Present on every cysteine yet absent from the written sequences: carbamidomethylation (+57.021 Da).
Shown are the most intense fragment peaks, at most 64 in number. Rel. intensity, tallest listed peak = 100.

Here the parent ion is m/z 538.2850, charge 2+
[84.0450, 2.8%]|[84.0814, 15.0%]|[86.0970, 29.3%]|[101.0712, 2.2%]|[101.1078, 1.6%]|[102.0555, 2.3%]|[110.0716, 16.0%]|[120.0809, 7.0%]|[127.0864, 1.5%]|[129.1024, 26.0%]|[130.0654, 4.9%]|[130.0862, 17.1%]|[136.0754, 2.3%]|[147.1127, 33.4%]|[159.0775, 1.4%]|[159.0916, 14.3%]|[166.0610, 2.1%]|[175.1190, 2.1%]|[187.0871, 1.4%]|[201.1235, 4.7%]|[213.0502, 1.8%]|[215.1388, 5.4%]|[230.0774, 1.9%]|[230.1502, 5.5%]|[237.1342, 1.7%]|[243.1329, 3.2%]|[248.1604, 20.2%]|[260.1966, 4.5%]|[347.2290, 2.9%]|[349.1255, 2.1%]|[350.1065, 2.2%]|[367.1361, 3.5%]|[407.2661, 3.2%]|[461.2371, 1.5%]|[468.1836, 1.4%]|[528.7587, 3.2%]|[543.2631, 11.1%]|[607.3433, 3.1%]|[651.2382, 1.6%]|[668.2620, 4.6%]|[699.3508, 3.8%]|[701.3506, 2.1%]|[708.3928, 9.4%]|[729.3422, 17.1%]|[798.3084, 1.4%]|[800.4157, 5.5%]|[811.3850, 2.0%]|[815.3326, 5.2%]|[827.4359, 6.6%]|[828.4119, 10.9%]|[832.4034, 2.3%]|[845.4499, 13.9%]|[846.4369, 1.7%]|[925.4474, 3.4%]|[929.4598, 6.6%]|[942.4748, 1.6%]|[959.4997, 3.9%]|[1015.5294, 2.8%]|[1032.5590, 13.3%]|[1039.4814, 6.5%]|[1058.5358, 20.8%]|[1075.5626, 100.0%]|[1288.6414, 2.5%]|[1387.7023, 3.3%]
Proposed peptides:
1. [+43.0058]-RGASQWVTK (moderate)
Neutral mass: 1074.555 Da
Explained peaks:
1075.56	parent
147.11	y1
129.10	y1-H2O
248.16	y2
130.09	y1-NH3
729.34	b6
84.08	Imm-K-NH3
159.09	Imm-W
543.26	b5
828.41	b7
929.46	b8
230.15	y2-H2O
800.42	a7
347.23	y3
84.05	Imm-Q-NH3
101.07	Imm-Q
701.35	a6
811.39	b7-NH3
101.11	Imm-K

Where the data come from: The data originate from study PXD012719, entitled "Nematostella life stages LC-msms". Species sampled: Nematostella vectensis. Enzymatic digestion was performed using trypsin. Tandem mass spectra were obtained on Q Exactive. Where isotope peaks gave a fragment's charge, it was converted to its singly charged m/z.